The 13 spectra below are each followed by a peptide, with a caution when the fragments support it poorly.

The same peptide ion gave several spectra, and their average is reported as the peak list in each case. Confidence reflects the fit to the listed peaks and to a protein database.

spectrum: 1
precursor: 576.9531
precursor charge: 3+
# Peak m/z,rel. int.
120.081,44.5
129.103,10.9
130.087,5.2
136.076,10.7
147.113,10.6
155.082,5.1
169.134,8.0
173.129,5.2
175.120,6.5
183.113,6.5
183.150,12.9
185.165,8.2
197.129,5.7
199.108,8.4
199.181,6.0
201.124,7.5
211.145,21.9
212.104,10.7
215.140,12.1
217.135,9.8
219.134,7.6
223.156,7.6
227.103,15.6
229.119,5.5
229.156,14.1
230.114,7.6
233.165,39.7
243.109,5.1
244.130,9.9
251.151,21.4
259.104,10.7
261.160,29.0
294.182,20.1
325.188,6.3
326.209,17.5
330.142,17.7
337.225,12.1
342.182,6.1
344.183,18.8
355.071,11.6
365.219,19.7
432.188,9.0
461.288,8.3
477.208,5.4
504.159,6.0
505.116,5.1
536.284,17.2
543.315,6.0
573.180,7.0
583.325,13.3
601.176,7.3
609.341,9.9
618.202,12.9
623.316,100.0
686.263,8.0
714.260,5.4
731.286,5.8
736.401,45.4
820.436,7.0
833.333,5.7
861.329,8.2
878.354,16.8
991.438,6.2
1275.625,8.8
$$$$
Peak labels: 147.113 (y1 +K) | 294.182 (y2 +F) | 365.219 (y3 +A) | 183.113 (y3 2+) | 536.284 (y5 +GN) | 623.316 (y6 +S) | 736.401 (y7 +I) | 261.160 (b2 +LF) | 129.103 (y1-H2O) | 130.087 (y1-NH3) | 233.165 (a2) | 243.109 (int. GNA) | 259.104 (int. SGN) | 330.142 (int. SGNA) | 120.081 (F immonium)
Candidates:
1. LFLCCADNLISGNAFK 0.90

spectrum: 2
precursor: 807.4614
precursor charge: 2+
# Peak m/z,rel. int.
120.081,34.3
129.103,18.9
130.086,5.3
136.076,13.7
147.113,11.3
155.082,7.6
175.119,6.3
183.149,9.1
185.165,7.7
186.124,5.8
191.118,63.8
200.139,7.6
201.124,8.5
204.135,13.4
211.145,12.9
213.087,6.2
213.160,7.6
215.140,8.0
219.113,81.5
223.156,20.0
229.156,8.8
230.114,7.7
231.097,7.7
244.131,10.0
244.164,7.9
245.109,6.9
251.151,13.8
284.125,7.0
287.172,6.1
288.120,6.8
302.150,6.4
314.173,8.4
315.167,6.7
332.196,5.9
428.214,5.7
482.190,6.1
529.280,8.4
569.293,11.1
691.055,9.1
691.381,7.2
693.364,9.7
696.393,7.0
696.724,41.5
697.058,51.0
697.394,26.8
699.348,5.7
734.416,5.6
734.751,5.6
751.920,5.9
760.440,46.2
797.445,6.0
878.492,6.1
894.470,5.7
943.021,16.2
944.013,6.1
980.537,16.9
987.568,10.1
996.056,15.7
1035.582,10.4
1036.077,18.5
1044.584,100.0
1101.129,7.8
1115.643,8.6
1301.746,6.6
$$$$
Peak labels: 147.113 (y1 +K) | 987.568 (y8) | 1115.643 (y9 +Q) | 1301.746 (y11 +SV) | 734.416 (b14 2+) | 129.103 (y1-H2O) | 130.086 (y1-NH3)
Candidates:
1. GALASVQQMIQLARK 0.90

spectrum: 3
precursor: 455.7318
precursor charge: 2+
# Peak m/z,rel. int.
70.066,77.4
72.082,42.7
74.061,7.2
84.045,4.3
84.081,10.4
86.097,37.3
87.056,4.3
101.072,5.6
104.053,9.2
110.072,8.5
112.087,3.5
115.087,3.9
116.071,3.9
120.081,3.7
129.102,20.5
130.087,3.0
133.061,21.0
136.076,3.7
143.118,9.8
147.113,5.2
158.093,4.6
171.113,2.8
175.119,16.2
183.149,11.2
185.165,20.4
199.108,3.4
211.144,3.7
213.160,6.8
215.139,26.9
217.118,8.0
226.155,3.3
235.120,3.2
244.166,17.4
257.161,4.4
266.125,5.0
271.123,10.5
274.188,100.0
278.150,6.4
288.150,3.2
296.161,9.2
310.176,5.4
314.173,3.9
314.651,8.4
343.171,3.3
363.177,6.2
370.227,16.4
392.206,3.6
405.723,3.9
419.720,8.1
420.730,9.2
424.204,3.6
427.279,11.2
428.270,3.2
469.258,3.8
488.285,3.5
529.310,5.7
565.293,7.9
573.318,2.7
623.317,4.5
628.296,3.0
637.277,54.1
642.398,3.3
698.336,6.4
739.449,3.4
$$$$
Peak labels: 175.119 (y1 +R) | 274.188 (y2 +V) | 623.317 (y5 +FSD) | 288.150 (b2 +MR) | 637.277 (b5 +FSD) | 158.093 (y1-NH3) | 257.161 (y2-NH3) | 271.123 (b2-NH3) | 72.082 (V immonium) | 104.053 (M immonium) | 112.087 (R-NH3 immonium) | 120.081 (F immonium)
Candidates:
1. MRFSDVR 0.95

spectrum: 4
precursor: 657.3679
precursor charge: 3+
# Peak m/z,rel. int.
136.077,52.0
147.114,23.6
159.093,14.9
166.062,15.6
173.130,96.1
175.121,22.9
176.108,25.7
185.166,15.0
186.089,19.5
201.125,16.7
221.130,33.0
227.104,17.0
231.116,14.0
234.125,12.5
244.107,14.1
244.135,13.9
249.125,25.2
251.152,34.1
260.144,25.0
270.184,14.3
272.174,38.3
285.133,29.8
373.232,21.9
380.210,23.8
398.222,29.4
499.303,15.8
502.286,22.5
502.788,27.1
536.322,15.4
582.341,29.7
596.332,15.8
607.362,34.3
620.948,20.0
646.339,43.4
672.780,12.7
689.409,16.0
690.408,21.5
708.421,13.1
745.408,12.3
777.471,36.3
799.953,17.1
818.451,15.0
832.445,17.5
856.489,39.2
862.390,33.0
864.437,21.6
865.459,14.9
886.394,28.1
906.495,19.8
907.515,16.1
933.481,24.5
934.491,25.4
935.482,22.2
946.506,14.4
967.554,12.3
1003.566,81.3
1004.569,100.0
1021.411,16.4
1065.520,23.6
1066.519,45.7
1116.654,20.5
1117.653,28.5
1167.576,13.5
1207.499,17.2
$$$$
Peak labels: 175.121 (y1 +R) | 536.322 (y4 +LTF) | 607.362 (y5 +A) | 777.471 (y7 +GI) | 1003.566 (y9 +PE) | 502.286 (y9 2+) | 1116.654 (y10 +L) | 260.144 (b2 +MK) | 373.232 (b3 +I) | 967.554 (b8) | 502.788 (y9 2+ iso1) | 1004.569 (y9 iso1)
Candidates:
1. MKITDHKLPEGIALTFR 0.99

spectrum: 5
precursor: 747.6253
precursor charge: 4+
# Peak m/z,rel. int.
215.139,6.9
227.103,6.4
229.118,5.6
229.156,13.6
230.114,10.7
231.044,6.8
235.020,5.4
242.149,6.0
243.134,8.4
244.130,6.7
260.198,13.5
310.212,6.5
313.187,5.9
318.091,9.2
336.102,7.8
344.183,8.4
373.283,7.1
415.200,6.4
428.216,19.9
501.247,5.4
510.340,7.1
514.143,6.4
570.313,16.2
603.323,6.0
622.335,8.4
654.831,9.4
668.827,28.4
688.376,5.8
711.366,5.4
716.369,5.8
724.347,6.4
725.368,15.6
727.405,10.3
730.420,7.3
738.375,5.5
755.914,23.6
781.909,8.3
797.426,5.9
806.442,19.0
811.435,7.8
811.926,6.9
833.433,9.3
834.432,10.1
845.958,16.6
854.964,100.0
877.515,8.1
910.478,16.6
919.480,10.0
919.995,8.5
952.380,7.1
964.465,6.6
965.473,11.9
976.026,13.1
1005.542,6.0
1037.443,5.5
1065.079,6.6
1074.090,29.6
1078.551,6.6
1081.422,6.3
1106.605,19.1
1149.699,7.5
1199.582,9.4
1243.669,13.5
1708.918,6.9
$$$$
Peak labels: 260.198 (y2 +IK) | 373.283 (y3 +I) | 510.340 (y4 +H) | 730.420 (y6 +GY) | 1005.542 (y8 +QF) | 1106.605 (y9 +T) | 1243.669 (y10 +H) | 622.335 (y10 2+) | 727.405 (y12 2+ +PL) | 755.914 (y13 2+ +G) | 806.442 (y14 2+ +T) | 1708.918 (y15 +P) | 854.964 (y15 2+) | 570.313 (y15 3+) | 919.480 (y16 2+ +E) | 976.026 (y17 2+ +L) | 1074.090 (y19 2+ +PV) | 1037.443 (b7) | 797.426 (y14-H2O 2+) | 845.958 (y15-H2O 2+) | 910.478 (y16-H2O 2+) | 1065.079 (y19-H2O 2+) | 215.139 (int. LE-CO) | 227.103 (int. EP) | 230.114 (int. TQ) | 243.134 (int. LE) | 310.212 (int. PVL) | 603.323 (int. PTGPLH) | 919.995 (y16 2+ iso1)
Candidates:
1. VVFSC[+305.0682]PVLEPTGPLHTQFGYHIIK 0.99

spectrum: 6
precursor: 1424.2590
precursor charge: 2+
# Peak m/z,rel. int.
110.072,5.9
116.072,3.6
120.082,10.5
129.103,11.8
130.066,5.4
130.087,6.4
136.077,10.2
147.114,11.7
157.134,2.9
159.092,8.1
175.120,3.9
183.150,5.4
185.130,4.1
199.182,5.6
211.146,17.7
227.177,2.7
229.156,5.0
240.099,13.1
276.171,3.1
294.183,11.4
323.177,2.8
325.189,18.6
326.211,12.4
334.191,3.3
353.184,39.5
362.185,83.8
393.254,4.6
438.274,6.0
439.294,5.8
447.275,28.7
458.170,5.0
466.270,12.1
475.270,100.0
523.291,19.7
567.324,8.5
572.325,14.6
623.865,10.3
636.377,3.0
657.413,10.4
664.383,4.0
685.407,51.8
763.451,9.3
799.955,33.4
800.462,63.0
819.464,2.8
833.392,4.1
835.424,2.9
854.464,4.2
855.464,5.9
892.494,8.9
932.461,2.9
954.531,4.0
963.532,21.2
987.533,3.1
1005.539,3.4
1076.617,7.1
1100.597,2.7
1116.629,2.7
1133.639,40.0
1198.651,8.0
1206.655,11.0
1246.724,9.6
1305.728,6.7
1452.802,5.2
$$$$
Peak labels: 147.114 (y1 +K) | 294.183 (y2 +F) | 393.254 (y3 +V) | 664.383 (y5 +RD) | 763.451 (y6 +V) | 892.494 (y7 +E) | 963.532 (y8 +A) | 1076.617 (y9 +L) | 1133.639 (y10 +G) | 1246.724 (y11 +I) | 129.103 (y1-H2O) | 130.087 (y1-NH3) | 276.171 (y2-H2O) | 799.955 (y14-NH3 2+) | 120.082 (F immonium) | 800.462 (y14-NH3 2+ iso1)
Candidates:
1. AAMSGM[+15.9949]LSPELKQQIIGLAEVRDVFK 0.70
2. AAM[+15.9949]SGMLSPELKQQIIGLAEVRDVFK 0.20

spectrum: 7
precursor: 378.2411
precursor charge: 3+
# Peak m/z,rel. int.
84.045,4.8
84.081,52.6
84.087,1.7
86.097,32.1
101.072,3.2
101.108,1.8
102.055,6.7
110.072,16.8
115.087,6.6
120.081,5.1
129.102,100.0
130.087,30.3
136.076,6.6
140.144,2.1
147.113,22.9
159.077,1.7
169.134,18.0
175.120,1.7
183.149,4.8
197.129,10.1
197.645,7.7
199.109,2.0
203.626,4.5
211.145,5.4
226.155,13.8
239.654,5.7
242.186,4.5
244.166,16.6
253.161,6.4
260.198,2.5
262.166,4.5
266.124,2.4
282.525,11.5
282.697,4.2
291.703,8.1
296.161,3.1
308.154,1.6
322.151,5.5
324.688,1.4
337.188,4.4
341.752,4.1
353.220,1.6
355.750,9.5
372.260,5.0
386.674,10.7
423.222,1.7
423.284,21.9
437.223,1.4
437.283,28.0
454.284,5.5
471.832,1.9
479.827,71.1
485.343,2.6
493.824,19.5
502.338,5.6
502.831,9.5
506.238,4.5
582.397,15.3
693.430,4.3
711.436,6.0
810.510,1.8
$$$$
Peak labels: 147.113 (y1 +K) | 244.166 (y2 +P) | 372.260 (y3 +K) | 485.343 (y4 +L) | 582.397 (y5 +P) | 291.703 (y5 2+) | 711.436 (y6 +E) | 810.510 (y7 +V) | 454.284 (y8 2+ +P) | 226.155 (b2 +PK) | 324.688 (b6 2+) | 129.102 (y1-H2O) | 130.087 (y1-NH3) | 693.430 (y6-H2O) | 423.222 (int. PVEP) | 84.045 (E-H2O immonium) | 84.081 (K-NH3 immonium) | 86.097 (L/I immonium) | 101.108 (K immonium) | 102.055 (E immonium)
Candidates:
1. PKPVEPLKPK 0.99

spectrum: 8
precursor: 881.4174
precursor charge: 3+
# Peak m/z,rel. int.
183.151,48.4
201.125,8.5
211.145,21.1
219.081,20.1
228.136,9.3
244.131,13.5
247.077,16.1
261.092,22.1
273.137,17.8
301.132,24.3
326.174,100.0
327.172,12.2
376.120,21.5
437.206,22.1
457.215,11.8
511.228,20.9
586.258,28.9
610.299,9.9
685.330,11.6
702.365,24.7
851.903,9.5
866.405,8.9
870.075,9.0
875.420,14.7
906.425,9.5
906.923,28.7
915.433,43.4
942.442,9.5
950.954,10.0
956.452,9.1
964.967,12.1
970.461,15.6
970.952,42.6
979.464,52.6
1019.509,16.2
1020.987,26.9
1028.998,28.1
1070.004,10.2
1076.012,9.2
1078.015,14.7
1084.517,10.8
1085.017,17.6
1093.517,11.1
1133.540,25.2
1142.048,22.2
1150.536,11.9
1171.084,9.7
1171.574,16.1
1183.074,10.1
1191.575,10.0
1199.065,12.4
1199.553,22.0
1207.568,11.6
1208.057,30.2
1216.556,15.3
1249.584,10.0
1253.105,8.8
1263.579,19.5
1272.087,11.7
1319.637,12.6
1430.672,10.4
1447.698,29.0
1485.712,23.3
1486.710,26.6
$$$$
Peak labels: 702.365 (y6) | 1485.712 (y13) | 1171.574 (y20 2+) | 1253.105 (y21 2+ +Y) | 301.132 (b2 +HY) | 685.330 (b11 2+) | 970.952 (b16 2+) | 273.137 (a2) | 875.420 (parent-H2O 3+) | 1486.710 (y13 iso1)
Candidates:
1. HYEIVF[+0.9840]MVHPDQSEQVPGMIER 0.90

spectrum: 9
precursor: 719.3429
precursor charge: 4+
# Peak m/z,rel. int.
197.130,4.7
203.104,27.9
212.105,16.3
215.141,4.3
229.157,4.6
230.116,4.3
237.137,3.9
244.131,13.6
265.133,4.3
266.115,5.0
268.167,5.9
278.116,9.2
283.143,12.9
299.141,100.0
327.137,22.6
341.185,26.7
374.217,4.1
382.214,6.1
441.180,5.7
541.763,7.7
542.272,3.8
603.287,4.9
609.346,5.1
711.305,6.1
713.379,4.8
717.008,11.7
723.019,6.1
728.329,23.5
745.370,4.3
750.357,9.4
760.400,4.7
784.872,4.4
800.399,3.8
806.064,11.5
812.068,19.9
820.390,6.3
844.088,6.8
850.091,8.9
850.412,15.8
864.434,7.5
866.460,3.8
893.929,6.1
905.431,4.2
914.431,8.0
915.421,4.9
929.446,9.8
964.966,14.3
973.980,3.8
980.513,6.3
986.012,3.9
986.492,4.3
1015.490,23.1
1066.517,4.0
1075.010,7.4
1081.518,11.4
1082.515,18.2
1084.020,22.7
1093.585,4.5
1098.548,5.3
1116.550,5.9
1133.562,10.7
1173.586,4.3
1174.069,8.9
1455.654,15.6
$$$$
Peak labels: 203.104 (y2 +PS) | 1455.654 (y13) | 1084.020 (y20 2+) | 1133.562 (y21 2+ +V) | 327.137 (b2 +YY) | 441.180 (b3 +N) | 1075.010 (y20-H2O 2+) | 299.141 (a2) | 244.131 (int. TAA) | 268.167 (int. PAV) | 283.143 (int. NPA) | 382.214 (int. NPAV)
Candidates:
1. YYNPAVHTAAFALPQYLQDALASQPS with a potassium ion in place of a proton (+37.956 Da); the site is not settled 0.60
2. something else 0.40

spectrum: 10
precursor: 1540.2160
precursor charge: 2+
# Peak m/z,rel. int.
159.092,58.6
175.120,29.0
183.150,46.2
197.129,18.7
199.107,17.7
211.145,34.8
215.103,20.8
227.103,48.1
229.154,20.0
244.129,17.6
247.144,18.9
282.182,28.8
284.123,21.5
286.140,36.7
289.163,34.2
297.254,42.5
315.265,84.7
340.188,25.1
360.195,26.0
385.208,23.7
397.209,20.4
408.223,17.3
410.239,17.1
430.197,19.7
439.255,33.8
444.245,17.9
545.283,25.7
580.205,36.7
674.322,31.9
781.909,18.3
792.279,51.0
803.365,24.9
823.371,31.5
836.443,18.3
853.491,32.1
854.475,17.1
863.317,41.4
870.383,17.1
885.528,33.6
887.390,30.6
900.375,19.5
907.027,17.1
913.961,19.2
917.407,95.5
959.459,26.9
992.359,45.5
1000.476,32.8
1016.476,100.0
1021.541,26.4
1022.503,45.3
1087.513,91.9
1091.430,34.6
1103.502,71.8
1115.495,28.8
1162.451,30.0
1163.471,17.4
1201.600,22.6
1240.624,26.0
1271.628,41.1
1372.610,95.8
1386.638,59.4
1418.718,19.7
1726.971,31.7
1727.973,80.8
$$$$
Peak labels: 175.120 (y1 +R) | 289.163 (y3 +GG) | 360.195 (y4 +A) | 545.283 (y6 +NA) | 674.322 (y7 +E) | 803.365 (y8 +E) | 917.407 (y9 +N) | 1016.476 (y10 +V) | 1087.513 (y11 +A) | 1271.628 (y13 +AL) | 1418.718 (y14 +F) | 430.197 (b4) | 887.390 (b8) | 1000.476 (b9 +I) | 1115.495 (b10 +D) | 900.375 (y9-NH3) | 870.383 (b8-NH3) | 159.092 (W immonium)
Candidates:
1. LSNDPM[+15.9949]NVIDWVNM[+15.9949]FALAVNEENAAGGR 0.95

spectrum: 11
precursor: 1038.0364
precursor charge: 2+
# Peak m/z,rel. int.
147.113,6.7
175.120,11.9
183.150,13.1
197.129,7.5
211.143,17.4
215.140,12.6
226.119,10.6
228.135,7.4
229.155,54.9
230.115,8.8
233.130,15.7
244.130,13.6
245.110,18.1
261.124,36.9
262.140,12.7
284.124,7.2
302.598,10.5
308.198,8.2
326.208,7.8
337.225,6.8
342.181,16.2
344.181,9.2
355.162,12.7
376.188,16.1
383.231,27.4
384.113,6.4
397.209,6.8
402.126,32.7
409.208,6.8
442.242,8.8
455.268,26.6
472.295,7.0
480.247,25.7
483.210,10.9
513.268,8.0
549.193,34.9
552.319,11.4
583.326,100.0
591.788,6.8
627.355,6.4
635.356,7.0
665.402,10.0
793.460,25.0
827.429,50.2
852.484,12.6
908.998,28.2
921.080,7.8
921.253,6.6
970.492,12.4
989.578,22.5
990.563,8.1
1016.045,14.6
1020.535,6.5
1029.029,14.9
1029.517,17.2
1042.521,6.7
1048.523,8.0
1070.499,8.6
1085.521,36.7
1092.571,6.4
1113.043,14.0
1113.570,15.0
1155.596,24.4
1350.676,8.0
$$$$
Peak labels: 147.113 (y1 +K) | 262.140 (y2 +D) | 409.208 (y3 +F) | 480.247 (y4 +A) | 793.460 (y7 +SLI) | 989.578 (y9 +PV) | 244.130 (y2-H2O) | 245.110 (y2-NH3) | 1029.029 (parent-H2O 2+) | 1029.517 (parent-NH3 2+)
Candidates:
1. VDVRD[+43.9898]ATGIDPVSLIAFDK 0.90

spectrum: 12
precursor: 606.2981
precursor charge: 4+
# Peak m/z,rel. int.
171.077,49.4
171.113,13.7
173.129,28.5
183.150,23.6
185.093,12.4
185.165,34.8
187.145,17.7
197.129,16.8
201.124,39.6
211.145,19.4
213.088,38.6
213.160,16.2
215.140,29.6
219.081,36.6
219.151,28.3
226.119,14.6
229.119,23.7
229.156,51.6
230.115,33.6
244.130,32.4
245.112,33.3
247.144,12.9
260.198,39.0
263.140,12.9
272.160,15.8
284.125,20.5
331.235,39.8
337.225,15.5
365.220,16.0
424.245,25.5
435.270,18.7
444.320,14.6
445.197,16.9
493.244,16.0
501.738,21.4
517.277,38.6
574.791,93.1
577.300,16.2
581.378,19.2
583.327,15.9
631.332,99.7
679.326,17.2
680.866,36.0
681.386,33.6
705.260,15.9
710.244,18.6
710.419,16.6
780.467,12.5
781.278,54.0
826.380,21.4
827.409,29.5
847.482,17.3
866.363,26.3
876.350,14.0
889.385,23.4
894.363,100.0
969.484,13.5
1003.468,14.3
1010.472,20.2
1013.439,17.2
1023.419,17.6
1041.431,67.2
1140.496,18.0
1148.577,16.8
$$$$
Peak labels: 260.198 (y2 +IK) | 331.235 (y3 +A) | 444.320 (y4 +I) | 581.378 (y5 +H) | 710.419 (y6 +E) | 847.482 (y7 +H) | 424.245 (y7 2+) | 517.277 (y9 2+ +AD) | 1148.577 (y10 +D) | 574.791 (y10 2+) | 631.332 (y11 2+ +I) | 680.866 (y12 2+ +V) | 219.081 (a2) | 284.125 (int. PDA) | 435.270 (int. HIAI)
Candidates:
1. DMGGLPDALF[+44.9851]VIDADHEHIAIK 0.90

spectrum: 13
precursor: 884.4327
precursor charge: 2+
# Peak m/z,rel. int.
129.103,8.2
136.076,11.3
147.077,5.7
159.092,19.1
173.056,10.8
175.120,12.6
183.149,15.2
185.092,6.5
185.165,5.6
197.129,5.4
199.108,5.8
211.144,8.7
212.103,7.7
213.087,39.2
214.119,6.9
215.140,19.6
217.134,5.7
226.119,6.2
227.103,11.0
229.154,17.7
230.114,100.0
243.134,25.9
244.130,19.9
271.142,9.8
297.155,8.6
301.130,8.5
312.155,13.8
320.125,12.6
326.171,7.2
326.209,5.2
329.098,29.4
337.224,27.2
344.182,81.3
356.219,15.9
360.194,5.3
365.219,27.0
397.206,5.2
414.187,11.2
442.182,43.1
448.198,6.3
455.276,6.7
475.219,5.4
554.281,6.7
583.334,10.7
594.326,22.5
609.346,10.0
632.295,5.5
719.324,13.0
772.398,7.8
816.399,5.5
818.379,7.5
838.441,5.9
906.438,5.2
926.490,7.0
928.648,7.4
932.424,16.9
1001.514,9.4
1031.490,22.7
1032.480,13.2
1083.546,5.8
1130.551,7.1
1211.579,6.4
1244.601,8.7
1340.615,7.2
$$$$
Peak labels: 175.120 (y1 +R) | 1211.579 (y10) | 1340.615 (y11 +E) | 906.438 (y7-H2O) | 297.155 (b3-H2O) | 136.076 (Y immonium)
Candidates:
1. VAT[+43.0058]LEDATEMVNLYR 0.55
2. something else 0.45

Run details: Sample organism: Escherichia coli. The fragmentation method was HCD.